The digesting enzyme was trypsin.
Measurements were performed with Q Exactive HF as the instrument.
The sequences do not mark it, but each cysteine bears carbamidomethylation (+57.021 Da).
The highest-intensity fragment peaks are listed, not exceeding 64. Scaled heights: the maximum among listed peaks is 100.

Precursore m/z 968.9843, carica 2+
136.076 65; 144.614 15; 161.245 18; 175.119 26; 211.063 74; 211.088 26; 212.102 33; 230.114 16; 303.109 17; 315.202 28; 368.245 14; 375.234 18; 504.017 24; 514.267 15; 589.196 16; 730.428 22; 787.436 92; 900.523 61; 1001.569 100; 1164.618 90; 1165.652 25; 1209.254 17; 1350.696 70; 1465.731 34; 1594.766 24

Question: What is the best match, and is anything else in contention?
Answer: {"ATGLEDGEYTLGGQAVTVR": "99%"}

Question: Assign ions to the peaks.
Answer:
| m/z | ion |
|---|---|
| 1001.569 | y(10) |
| 787.436 | y(8) |
| 1164.618 | y(11) |
| 1350.696 | y(13) |
| 136.076 | imm(Y) |
| 900.523 | y(9) |
| 1465.731 | y(14) |
| 212.102 | b(3)-H2O |
| 175.119 | y(1) |
| 1594.766 | y(15) |
| 730.428 | y(7) |
| 375.234 | y(3) |
| 230.114 | b(3) |

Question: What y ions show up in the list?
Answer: y1, y3, y7, y8, y9, y10, y11, y13, y14 and y15.